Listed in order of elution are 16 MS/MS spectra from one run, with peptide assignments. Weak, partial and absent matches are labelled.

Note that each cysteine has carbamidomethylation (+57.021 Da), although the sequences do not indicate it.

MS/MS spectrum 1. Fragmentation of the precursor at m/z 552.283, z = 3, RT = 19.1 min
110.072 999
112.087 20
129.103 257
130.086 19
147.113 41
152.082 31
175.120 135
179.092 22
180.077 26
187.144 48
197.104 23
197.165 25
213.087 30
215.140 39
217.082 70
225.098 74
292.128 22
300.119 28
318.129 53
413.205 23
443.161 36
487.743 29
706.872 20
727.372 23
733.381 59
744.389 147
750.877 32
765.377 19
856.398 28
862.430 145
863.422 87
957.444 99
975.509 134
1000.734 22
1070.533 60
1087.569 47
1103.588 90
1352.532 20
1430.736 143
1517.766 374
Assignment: HSETIITENRNNAR (high)
Theoretical neutral mass: 1653.8183 Da
Peaks accounted for:
m/z 110.072: H immonium
m/z 112.087: R-17 immonium
m/z 175.120: y1
m/z 187.144: internal TI-28
m/z 197.104: a2
m/z 215.140: internal TI
m/z 217.082: internal SE
m/z 225.098: b2
m/z 300.119: internal SET-18
m/z 318.129: internal SET
m/z 487.743: y8(2+)
m/z 706.872: y12-18(2+)
m/z 744.389: y6
m/z 750.877: y13-17(2+)
m/z 856.398: y7-17
m/z 957.444: y8-17
m/z 1070.533: y9-17
m/z 1087.569: y9
m/z 1430.736: y12
m/z 1517.766: y13

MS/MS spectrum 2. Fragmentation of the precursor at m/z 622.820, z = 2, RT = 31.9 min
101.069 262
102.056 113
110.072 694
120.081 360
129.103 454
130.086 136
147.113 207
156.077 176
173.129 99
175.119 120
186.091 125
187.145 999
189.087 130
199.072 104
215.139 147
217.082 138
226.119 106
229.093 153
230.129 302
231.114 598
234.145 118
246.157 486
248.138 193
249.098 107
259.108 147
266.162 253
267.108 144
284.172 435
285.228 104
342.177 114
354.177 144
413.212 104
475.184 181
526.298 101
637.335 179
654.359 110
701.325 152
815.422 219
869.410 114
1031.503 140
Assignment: QFDTVQLEHK (very high)
Theoretical neutral mass: 1243.6197 Da
Peaks accounted for:
m/z 101.069: a1
m/z 102.056: E immonium
m/z 110.072: H immonium
m/z 120.081: F immonium
m/z 129.103: y1-18
m/z 130.086: y1-17
m/z 147.113: y1
m/z 248.138: a2
m/z 259.108: b2-17
m/z 266.162: y2-18
m/z 284.172: y2
m/z 413.212: y3
m/z 475.184: b4-17
m/z 526.298: y4
m/z 637.335: y5-17
m/z 654.359: y5
m/z 701.325: b6-18

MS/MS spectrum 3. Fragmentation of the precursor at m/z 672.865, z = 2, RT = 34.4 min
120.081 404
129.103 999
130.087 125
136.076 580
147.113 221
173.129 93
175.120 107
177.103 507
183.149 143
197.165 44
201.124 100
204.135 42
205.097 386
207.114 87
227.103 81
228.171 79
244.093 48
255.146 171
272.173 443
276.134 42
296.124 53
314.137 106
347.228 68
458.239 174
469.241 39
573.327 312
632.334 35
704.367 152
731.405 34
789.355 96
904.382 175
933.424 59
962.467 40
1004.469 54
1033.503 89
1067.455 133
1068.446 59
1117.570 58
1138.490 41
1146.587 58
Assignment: KVLANDMPESLK (very high)
Theoretical neutral mass: 1343.7119 Da
Peaks accounted for:
m/z 129.103: y1-18
m/z 130.087: y1-17
m/z 147.113: y1
m/z 228.171: b2
m/z 347.228: y3
m/z 573.327: y5
m/z 704.367: y6
m/z 933.424: y8
m/z 1004.469: y9
m/z 1117.570: y10

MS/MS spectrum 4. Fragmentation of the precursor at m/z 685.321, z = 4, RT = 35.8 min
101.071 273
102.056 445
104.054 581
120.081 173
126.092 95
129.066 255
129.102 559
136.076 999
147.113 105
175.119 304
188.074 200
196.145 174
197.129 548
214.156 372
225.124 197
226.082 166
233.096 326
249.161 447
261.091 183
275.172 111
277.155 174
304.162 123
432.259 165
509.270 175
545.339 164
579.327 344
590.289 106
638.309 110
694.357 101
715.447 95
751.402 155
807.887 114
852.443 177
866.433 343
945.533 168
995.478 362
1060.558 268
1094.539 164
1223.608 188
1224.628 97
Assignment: MEGKPNQSAMAQNENLETADFERK (high)
Theoretical neutral mass: 2737.2436 Da
Peaks accounted for:
m/z 101.071: Q immonium
m/z 102.056: E immonium
m/z 104.054: M immonium
m/z 120.081: F immonium
m/z 129.102: y1-18
m/z 147.113: y1
m/z 233.096: a2
m/z 261.091: b2
m/z 432.259: y3
m/z 579.327: y4
m/z 694.357: y5
m/z 866.433: y7
m/z 995.478: y8

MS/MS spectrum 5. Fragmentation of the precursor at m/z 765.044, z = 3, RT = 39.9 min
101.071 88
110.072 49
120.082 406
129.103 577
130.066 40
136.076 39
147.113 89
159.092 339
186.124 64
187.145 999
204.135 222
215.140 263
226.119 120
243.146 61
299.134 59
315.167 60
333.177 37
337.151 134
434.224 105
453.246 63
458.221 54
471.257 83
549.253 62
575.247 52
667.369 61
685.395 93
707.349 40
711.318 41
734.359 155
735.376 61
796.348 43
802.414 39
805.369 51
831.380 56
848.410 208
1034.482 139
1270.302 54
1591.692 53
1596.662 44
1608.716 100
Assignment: TLENKVPSNFEWNGKDTEGK (very high)
Theoretical neutral mass: 2292.1022 Da
Peaks accounted for:
m/z 120.082: F immonium
m/z 129.103: y1-18
m/z 147.113: y1
m/z 159.092: W immonium
m/z 186.124: y2-18
m/z 187.145: a2
m/z 204.135: y2
m/z 215.140: b2
m/z 243.146: internal NK
m/z 299.134: internal PSN
m/z 315.167: y3-18
m/z 333.177: y3
m/z 434.224: y4
m/z 458.221: b4
m/z 471.257: internal ENKV
m/z 549.253: y5
m/z 575.247: internal PSNFE
m/z 667.369: b6-18
m/z 685.395: b6
m/z 734.359: y7
m/z 796.348: y14-17(2+)
m/z 831.380: y8-17
m/z 848.410: y8
m/z 1034.482: y9
m/z 1591.692: y14-17
m/z 1608.716: y14

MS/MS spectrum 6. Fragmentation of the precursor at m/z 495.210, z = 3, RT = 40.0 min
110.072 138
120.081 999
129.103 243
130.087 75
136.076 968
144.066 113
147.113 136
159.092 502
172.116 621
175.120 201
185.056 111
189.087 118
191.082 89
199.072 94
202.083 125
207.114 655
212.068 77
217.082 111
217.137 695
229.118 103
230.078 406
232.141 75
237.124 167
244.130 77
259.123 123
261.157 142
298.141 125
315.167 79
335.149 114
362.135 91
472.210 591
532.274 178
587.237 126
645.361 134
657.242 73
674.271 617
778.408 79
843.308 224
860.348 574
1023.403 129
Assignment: MIDTYWSDHCR (very high)
Theoretical neutral mass: 1482.6020 Da
Peaks accounted for:
m/z 110.072: H immonium
m/z 136.076: Y immonium
m/z 159.092: W immonium
m/z 175.120: y1
m/z 189.087: internal DT-28
m/z 199.072: internal DT-18
m/z 217.082: internal DT
m/z 217.137: a2
m/z 229.118: internal ID
m/z 335.149: y2
m/z 472.210: y3
m/z 587.237: y4
m/z 657.242: y5-17
m/z 674.271: y5
m/z 860.348: y6
m/z 1023.403: y7

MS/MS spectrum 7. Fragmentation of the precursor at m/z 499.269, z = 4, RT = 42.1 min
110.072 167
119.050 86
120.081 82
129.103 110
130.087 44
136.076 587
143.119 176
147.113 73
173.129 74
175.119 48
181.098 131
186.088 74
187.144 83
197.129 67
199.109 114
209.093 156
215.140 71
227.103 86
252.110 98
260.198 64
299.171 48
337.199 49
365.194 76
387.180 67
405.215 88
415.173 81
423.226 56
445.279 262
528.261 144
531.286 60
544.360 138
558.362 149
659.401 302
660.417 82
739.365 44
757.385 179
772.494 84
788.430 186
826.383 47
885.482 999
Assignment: YGGHLPNSIGIPEDQLRK (high)
Theoretical neutral mass: 1993.0381 Da
Peaks accounted for:
m/z 110.072: H immonium
m/z 129.103: y1-18
m/z 130.087: y1-17
m/z 136.076: Y immonium
m/z 147.113: y1
m/z 199.109: internal PE-28
m/z 209.093: internal PE-18
m/z 227.103: internal PE
m/z 252.110: internal GGH
m/z 365.194: internal GGHL
m/z 387.180: a4
m/z 415.173: b4
m/z 528.261: b5
m/z 544.360: y4
m/z 739.365: b7
m/z 788.430: y6
m/z 826.383: b8
m/z 885.482: y7

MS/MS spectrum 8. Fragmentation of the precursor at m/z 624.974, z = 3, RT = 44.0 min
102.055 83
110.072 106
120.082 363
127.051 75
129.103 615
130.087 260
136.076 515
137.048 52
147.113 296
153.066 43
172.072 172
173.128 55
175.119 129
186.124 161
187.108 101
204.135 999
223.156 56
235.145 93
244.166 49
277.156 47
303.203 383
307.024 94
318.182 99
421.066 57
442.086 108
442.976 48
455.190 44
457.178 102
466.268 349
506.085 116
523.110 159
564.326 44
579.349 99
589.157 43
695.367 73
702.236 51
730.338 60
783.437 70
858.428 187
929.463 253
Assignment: NGGNLGSTGSVAYMFNRK (high)
Theoretical neutral mass: 1871.8948 Da
Peaks accounted for:
m/z 120.082: F immonium
m/z 129.103: y1-18
m/z 130.087: y1-17
m/z 136.076: Y immonium
m/z 147.113: y1
m/z 172.072: b2
m/z 564.326: y4
m/z 695.367: y5
m/z 858.428: y6
m/z 929.463: y7

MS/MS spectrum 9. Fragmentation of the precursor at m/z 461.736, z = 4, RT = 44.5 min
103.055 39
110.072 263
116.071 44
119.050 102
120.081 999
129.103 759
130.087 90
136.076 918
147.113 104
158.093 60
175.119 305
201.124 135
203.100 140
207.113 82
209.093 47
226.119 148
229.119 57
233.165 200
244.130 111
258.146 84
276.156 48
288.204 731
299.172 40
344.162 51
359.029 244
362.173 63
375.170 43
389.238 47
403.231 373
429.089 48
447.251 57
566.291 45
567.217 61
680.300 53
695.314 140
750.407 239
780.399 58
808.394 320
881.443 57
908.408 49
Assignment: IKDNAEHLIDEYDIR (high)
Theoretical neutral mass: 1842.9112 Da
Peaks accounted for:
m/z 110.072: H immonium
m/z 136.076: Y immonium
m/z 158.093: y1-17
m/z 175.119: y1
m/z 201.124: internal ID-28
m/z 229.119: internal ID
m/z 244.130: internal KD
m/z 288.204: y2
m/z 403.231: y3
m/z 566.291: y4
m/z 780.399: a7
m/z 808.394: b7

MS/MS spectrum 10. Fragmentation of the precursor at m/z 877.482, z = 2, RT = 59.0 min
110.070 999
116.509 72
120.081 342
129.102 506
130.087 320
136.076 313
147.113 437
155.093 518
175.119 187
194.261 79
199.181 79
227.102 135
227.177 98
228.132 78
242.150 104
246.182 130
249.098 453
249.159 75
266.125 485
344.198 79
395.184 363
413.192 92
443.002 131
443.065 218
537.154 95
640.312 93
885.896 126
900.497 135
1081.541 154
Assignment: HQFINITPEVESLVK (high)
Theoretical neutral mass: 1752.9410 Da
Peaks accounted for:
m/z 110.070: H immonium
m/z 120.081: F immonium
m/z 129.102: y1-18
m/z 130.087: y1-17
m/z 147.113: y1
m/z 227.102: internal PE
m/z 228.132: internal IN
m/z 246.182: y2
m/z 249.098: b2-17
m/z 266.125: b2
m/z 395.184: b3-18
m/z 413.192: b3
m/z 640.312: b5
m/z 900.497: y8

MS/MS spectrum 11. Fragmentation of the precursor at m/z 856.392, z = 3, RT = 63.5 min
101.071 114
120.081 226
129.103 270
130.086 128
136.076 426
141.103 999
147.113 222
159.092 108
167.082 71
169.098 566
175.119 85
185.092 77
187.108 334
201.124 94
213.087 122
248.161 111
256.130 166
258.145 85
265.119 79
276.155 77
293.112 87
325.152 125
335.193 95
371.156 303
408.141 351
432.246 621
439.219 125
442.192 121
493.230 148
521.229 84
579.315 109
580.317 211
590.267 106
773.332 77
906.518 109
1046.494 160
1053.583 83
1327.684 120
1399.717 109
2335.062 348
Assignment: APPDWVSMERNEIEQM(ox)AQYEK (low) / APPDWVSM(ox)ERNEIEQMAQYEK (very low)
These differ only in where the modification sits.
Peaks accounted for (best match):
m/z 101.071: Q immonium
m/z 129.103: y1-18
m/z 130.086: y1-17
m/z 136.076: Y immonium
m/z 141.103: a2
m/z 147.113: y1
m/z 159.092: W immonium
m/z 169.098: b2
m/z 258.145: y2-18
m/z 276.155: y2
m/z 439.219: y3
m/z 2335.062: y19-64

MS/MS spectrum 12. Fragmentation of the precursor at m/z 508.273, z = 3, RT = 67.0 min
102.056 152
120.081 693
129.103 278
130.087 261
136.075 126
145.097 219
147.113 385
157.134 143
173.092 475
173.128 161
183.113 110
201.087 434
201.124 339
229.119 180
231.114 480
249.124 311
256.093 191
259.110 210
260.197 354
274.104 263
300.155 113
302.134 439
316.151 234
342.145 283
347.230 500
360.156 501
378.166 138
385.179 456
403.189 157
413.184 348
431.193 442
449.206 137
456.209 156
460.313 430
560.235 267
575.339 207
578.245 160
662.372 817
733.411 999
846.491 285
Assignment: EFTAEVLASDLSLK (very high)
Theoretical neutral mass: 1521.7926 Da
Peaks accounted for:
m/z 102.056: a1
m/z 120.081: F immonium
m/z 129.103: y1-18
m/z 130.087: y1-17
m/z 145.097: internal TA-28
m/z 147.113: y1
m/z 173.092: internal TA
m/z 173.128: internal LS-28
m/z 183.113: internal LS-18
m/z 201.087: internal AE
m/z 201.124: internal LS
m/z 229.119: internal EV
m/z 249.124: a2
m/z 256.093: internal ASD-18
m/z 259.110: b2-18
m/z 260.197: y2
m/z 274.104: internal ASD
m/z 300.155: internal AEV
m/z 302.134: internal TAE
m/z 316.151: internal SDL
m/z 347.230: y3
m/z 360.156: b3-18
m/z 378.166: b3
m/z 431.193: b4-18
m/z 449.206: b4
m/z 460.313: y4
m/z 560.235: b5-18
m/z 575.339: y5
m/z 578.245: b5
m/z 662.372: y6
m/z 733.411: y7
m/z 846.491: y8

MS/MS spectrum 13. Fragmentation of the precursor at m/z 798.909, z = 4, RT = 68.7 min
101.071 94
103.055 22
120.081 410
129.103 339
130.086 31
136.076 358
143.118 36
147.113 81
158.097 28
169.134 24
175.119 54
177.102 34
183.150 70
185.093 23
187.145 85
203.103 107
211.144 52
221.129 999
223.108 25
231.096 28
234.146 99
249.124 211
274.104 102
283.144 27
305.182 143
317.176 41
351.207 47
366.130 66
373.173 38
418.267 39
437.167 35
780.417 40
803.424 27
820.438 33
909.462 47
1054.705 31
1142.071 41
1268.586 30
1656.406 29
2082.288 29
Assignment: TFYSDAVKPLLGDKEFLTEEEFNTIASK (high)
Theoretical neutral mass: 3191.5914 Da
Peaks accounted for:
m/z 120.081: F immonium
m/z 129.103: y1-18
m/z 130.086: y1-17
m/z 136.076: Y immonium
m/z 147.113: y1
m/z 183.150: internal PL-28
m/z 203.103: internal TE-28
m/z 211.144: internal PL
m/z 221.129: a2
m/z 231.096: internal TE
m/z 234.146: y2
m/z 249.124: b2
m/z 274.104: internal SDA
m/z 305.182: y3
m/z 366.130: internal YSD
m/z 373.173: internal DKE
m/z 418.267: y4
m/z 437.167: internal YSDA
m/z 909.462: y8

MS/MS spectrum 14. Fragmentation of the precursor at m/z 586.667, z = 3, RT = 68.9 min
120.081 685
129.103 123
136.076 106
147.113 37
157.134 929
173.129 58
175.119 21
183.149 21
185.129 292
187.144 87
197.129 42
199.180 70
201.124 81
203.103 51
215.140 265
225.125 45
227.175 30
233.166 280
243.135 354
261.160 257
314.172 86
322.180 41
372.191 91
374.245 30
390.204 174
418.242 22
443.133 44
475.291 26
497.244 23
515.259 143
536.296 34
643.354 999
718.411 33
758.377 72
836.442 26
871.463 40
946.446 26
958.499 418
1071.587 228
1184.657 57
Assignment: AIELFLISLDPQRDK (very high)
Theoretical neutral mass: 1756.9723 Da
Peaks accounted for:
m/z 120.081: F immonium
m/z 129.103: y1-18
m/z 147.113: y1
m/z 157.134: a2
m/z 173.129: internal IS-28
m/z 185.129: b2
m/z 199.180: internal LI-28
m/z 201.124: internal IS
m/z 215.140: internal IE-28
m/z 225.125: internal IE-18
m/z 227.175: internal LI
m/z 233.166: internal LF-28
m/z 243.135: internal IE
m/z 261.160: internal LF
m/z 314.172: b3
m/z 322.180: y5(2+)
m/z 372.191: internal ELF-18
m/z 374.245: internal LFL
m/z 390.204: internal ELF
m/z 418.242: y3
m/z 497.244: internal DPQR
m/z 536.296: y9(2+)
m/z 643.354: y5
m/z 758.377: y6
m/z 871.463: y7
m/z 958.499: y8
m/z 1071.587: y9
m/z 1184.657: y10

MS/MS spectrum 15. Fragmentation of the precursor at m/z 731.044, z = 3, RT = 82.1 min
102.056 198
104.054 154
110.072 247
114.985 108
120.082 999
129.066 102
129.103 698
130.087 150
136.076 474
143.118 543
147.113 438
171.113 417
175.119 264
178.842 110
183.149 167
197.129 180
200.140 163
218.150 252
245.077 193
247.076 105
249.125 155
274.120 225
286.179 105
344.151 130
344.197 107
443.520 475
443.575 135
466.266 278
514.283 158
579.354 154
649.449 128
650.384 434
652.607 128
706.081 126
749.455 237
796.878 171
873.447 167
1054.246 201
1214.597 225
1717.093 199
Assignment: GISFHPVETMDEVVALTFAK (high)
Theoretical neutral mass: 2190.1031 Da
Peaks accounted for:
m/z 102.056: E immonium
m/z 104.054: M immonium
m/z 110.072: H immonium
m/z 120.082: F immonium
m/z 129.103: y1-18
m/z 130.087: y1-17
m/z 143.118: a2
m/z 147.113: y1
m/z 171.113: b2
m/z 197.129: internal PV
m/z 200.140: y2-18
m/z 218.150: y2
m/z 245.077: internal DE
m/z 247.076: internal MD
m/z 249.125: internal TF
m/z 466.266: y4
m/z 579.354: y5
m/z 650.384: y6
m/z 749.455: y7

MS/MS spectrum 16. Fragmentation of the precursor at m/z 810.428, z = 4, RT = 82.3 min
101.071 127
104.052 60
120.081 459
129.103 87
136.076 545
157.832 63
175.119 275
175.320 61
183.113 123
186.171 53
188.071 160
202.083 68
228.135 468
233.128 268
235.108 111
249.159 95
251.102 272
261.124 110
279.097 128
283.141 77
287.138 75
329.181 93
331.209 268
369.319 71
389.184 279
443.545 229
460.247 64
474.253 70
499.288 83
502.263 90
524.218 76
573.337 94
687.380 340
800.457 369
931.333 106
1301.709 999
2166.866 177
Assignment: GAVVTANIYNTADNSSFVLPYQLLNIEGVR (high)
Theoretical neutral mass: 3237.6670 Da
Peaks accounted for:
m/z 101.071: a2
m/z 120.081: F immonium
m/z 136.076: Y immonium
m/z 175.119: y1
m/z 202.083: internal NS
m/z 228.135: b3
m/z 233.128: internal PY-28
m/z 235.108: internal SF
m/z 261.124: internal PY
m/z 287.138: internal TAN
m/z 331.209: y3
m/z 389.184: internal PYQ
m/z 460.247: y4
m/z 499.288: b6
m/z 502.263: internal LPYQ
m/z 573.337: y5
m/z 687.380: y6
m/z 800.457: y7

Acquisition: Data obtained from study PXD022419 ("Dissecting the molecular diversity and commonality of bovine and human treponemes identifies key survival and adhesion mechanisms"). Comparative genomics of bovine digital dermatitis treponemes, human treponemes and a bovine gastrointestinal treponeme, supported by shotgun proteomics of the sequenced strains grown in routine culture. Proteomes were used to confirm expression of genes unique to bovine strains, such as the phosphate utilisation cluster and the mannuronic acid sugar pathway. Sample conditions: material: cell pellet. Cleaved with trypsin. The mass spectrometer was Q Exactive.